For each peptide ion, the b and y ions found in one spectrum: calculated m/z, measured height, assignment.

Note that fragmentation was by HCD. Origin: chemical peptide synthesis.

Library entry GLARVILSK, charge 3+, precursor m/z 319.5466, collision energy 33
• mz 147.113 intens 73 [y1]
• mz 171.113 intens 21 [b2]
• mz 199.629 intens 5 [b4++]
• mz 234.145 intens 100 [y2]
• mz 242.150 intens 2 [b3]
• mz 347.229 intens 27 [y3]
• mz 358.245 intens 3 [y6++]
• mz 393.763 intens 55 [y7++]
• mz 398.251 intens 44 [b4]
• mz 460.313 intens 4 [y4]
• mz 497.319 intens 13 [b5]
• mz 559.381 intens 3 [y5]
• mz 610.404 intens 10 [b6]

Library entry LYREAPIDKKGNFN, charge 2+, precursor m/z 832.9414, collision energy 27
• mz 280.129 intens 6 [y2]
• mz 433.256 intens 8 [b3]
• mz 451.194 intens 5 [y4]
• mz 562.298 intens 10 [b4]
• mz 579.289 intens 26 [y5]
• mz 607.848 intens 32 [b10++]
• mz 633.336 intens 28 [b5]
• mz 636.359 intens 14 [b11++]
• mz 693.380 intens 40 [b12++]
• mz 694.868 intens 4 [y12++]
• mz 707.383 intens 50 [y6]
• mz 766.915 intens 100 [b13++]
• mz 822.410 intens 8 [y7]
• mz 843.472 intens 19 [b7]
• mz 958.499 intens 74 [b8]
• mz 1032.547 intens 11 [y9]
• mz 1086.594 intens 31 [b9]
• mz 1103.584 intens 5 [y10]
• mz 1214.689 intens 19 [b10]
• mz 1232.627 intens 3 [y11]

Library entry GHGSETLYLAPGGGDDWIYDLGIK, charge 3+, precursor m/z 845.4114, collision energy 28
• mz 147.113 intens 6 [y1]
• mz 260.197 intens 1 [y2]
• mz 317.218 intens 4 [y3]
• mz 423.193 intens 11 [b8++]
• mz 430.302 intens 10 [y4]
• mz 479.735 intens 5 [b9++]
• mz 545.329 intens 5 [y5]
• mz 569.231 intens 2 [b6]
• mz 682.315 intens 14 [b7]
• mz 708.393 intens 12 [y6]
• mz 753.367 intens 100 [y14++]
• mz 788.886 intens 10 [y15++]
• mz 821.477 intens 7 [y7]
• mz 845.379 intens 23 [b8]
• mz 958.463 intens 17 [b9]
• mz 1007.556 intens 7 [y8]
• mz 1029.500 intens 29 [b10]
• mz 1098.547 intens 3 [y20++]
• mz 1122.583 intens 5 [y9]
• mz 1351.653 intens 3 [y12]
• mz 1408.674 intens 5 [y13]
• mz 1505.727 intens 20 [y14]

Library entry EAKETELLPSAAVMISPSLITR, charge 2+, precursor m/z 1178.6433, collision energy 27
• mz 175.119 intens 1 [y1]
• mz 458.225 intens 5 [b4]
• mz 686.420 intens 6 [y6]
• mz 688.315 intens 6 [b6]
• mz 773.452 intens 13 [y7]
• mz 801.399 intens 8 [b7]
• mz 914.483 intens 28 [b8]
• mz 1011.536 intens 2 [b9]
• mz 1017.576 intens 6 [y9]
• mz 1116.645 intens 6 [y10]
• mz 1187.682 intens 5 [y11]
• mz 1258.719 intens 3 [y12]
• mz 1339.710 intens 3 [b13]
• mz 1442.804 intens 100 [y14]
• mz 1555.888 intens 17 [y15]
• mz 1583.835 intens 3 [b15]
• mz 1668.972 intens 5 [y16]
• mz 1798.014 intens 3 [y17]
• mz 1899.062 intens 2 [y18]

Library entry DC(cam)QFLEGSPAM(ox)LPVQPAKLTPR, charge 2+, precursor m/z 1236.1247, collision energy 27
• mz 272.172 intens 29 [y2]
• mz 373.219 intens 24 [y3]
• mz 404.123 intens 21 [b3]
• mz 486.303 intens 11 [y4]
• mz 551.192 intens 40 [b4]
• mz 664.276 intens 26 [b5]
• mz 767.942 intens 22 [y14++]
• mz 782.488 intens 73 [y7]
• mz 793.319 intens 20 [b6]
• mz 839.969 intens 34 [y16++]
• mz 904.490 intens 12 [y17++]
• mz 910.547 intens 19 [y8]
• mz 937.372 intens 35 [b8]
• mz 961.032 intens 11 [y18++]
• mz 1098.596 intens 9 [y20++]
• mz 1106.668 intens 100 [y10]
• mz 1178.611 intens 24 [y21++]
• mz 1219.752 intens 27 [y11]
• mz 1252.497 intens 14 [b11]
• mz 1365.581 intens 11 [b12]
• mz 1534.877 intens 86 [y14]
• mz 1621.909 intens 9 [y15]
• mz 1678.931 intens 29 [y16]
• mz 1807.974 intens 19 [y17]

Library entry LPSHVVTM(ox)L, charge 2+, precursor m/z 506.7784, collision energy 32
• mz 132.102 intens 64 [y1]
• mz 211.144 intens 27 [b2]
• mz 267.655 intens 3 [b5++]
• mz 279.137 intens 82 [y2]
• mz 298.176 intens 18 [b3]
• mz 317.190 intens 18 [b6++]
• mz 367.713 intens 30 [b7++]
• mz 380.185 intens 58 [y3]
• mz 435.235 intens 47 [b4]
• mz 441.231 intens 27 [b8++]
• mz 450.236 intens 17 [y8++]
• mz 479.253 intens 7 [y4]
• mz 534.303 intens 100 [b5]
• mz 578.322 intens 5 [y5]
• mz 633.372 intens 82 [b6]
• mz 715.381 intens 3 [y6]
• mz 734.420 intens 56 [b7]
• mz 802.413 intens 18 [y7]
• mz 881.455 intens 48 [b8]
• mz 899.466 intens 44 [y8]

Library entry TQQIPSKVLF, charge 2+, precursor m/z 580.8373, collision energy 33
• mz 166.086 intens 25 [y1]
• mz 230.114 intens 100 [b2]
• mz 279.170 intens 14 [y2]
• mz 297.186 intens 2 [y5++]
• mz 345.713 intens 6 [y6++]
• mz 358.172 intens 92 [b3]
• mz 378.239 intens 1 [y3]
• mz 392.222 intens 2 [b7++]
• mz 441.756 intens 2 [b8++]
• mz 471.256 intens 25 [b4]
• mz 506.334 intens 8 [y4]
• mz 568.309 intens 1 [b5]
• mz 593.366 intens 4 [y5]
• mz 655.341 intens 2 [b6]
• mz 690.419 intens 91 [y6]
• mz 783.436 intens 4 [b7]
• mz 803.503 intens 16 [y7]
• mz 882.504 intens 24 [b8]
• mz 931.561 intens 6 [y8]
• mz 995.588 intens 5 [b9]

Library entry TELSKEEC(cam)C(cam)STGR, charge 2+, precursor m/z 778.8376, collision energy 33
• mz 175.119 intens 16 [y1]
• mz 231.098 intens 100 [b2]
• mz 344.182 intens 24 [b3]
• mz 431.214 intens 15 [b4]
• mz 563.734 intens 43 [y9++]
• mz 607.250 intens 69 [y10++]
• mz 663.792 intens 59 [y11++]
• mz 740.281 intens 28 [y6]
• mz 869.324 intens 56 [y7]
• mz 998.367 intens 100 [y8]
• mz 1126.462 intens 30 [y9]
• mz 1213.494 intens 64 [y10]
• mz 1326.578 intens 29 [y11]

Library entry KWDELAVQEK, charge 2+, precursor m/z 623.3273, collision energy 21
• mz 147.113 intens 19 [y1]
• mz 276.155 intens 21 [y2]
• mz 315.182 intens 22 [b2]
• mz 404.214 intens 24 [y3]
• mz 421.724 intens 2 [b7++]
• mz 430.208 intens 23 [b3]
• mz 503.282 intens 14 [y4]
• mz 550.275 intens 2 [b9++]
• mz 559.280 intens 20 [y9++]
• mz 574.320 intens 22 [y5]
• mz 672.335 intens 12 [b5]
• mz 687.404 intens 17 [y6]
• mz 743.372 intens 10 [b6]
• mz 816.446 intens 22 [y7]
• mz 842.441 intens 16 [b7]
• mz 931.473 intens 50 [y8]
• mz 970.499 intens 9 [b8]
• mz 1099.542 intens 14 [b9]
• mz 1117.552 intens 100 [y9]

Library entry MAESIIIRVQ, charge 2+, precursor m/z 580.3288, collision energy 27
• mz 147.076 intens 15 [y1]
• mz 203.085 intens 33 [b2]
• mz 246.145 intens 6 [y2]
• mz 314.711 intens 1 [y5++]
• mz 332.127 intens 21 [b3]
• mz 371.253 intens 1 [y6++]
• mz 402.246 intens 28 [y3]
• mz 414.769 intens 1 [y7++]
• mz 419.159 intens 13 [b4]
• mz 457.760 intens 3 [b8++]
• mz 479.290 intens 2 [y8++]
• mz 507.294 intens 1 [b9++]
• mz 514.809 intens 1 [y9++]
• mz 515.330 intens 48 [y4]
• mz 532.244 intens 9 [b5]
• mz 628.414 intens 100 [y5]
• mz 645.328 intens 5 [b6]
• mz 741.498 intens 27 [y6]
• mz 758.412 intens 1 [b7]
• mz 828.530 intens 49 [y7]
• mz 914.513 intens 8 [b8]
• mz 957.573 intens 33 [y8]
• mz 1013.581 intens 6 [b9]
• mz 1028.610 intens 13 [y9]